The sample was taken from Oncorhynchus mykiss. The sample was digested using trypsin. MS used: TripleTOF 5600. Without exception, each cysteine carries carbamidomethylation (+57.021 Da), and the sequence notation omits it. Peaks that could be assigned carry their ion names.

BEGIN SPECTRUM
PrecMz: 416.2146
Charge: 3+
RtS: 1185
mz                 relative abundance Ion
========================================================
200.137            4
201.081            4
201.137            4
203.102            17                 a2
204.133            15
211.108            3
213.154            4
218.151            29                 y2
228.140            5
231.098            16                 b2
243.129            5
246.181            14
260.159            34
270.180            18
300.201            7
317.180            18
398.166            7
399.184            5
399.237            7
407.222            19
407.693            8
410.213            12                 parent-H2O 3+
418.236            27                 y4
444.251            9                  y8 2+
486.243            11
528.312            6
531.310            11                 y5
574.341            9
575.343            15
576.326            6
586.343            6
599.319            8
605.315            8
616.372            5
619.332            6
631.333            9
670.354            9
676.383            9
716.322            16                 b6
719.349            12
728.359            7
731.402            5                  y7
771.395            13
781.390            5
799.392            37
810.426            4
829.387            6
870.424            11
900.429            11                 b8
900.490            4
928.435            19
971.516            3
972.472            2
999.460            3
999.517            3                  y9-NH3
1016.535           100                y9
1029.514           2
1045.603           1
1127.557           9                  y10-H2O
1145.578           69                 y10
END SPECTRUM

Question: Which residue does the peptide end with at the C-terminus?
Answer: K, lysine.

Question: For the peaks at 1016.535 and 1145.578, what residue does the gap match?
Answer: It works out to 129.043, which fits glutamate (E) (residue mass 129.043).

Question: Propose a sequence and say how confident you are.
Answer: TEERAELAEAK [very strong, 99%]

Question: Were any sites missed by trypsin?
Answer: The sequence shows 1: after R4.

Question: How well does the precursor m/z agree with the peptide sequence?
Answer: Compared with the calculated m/z (416.2140), the error amounts to +1.5 ppm.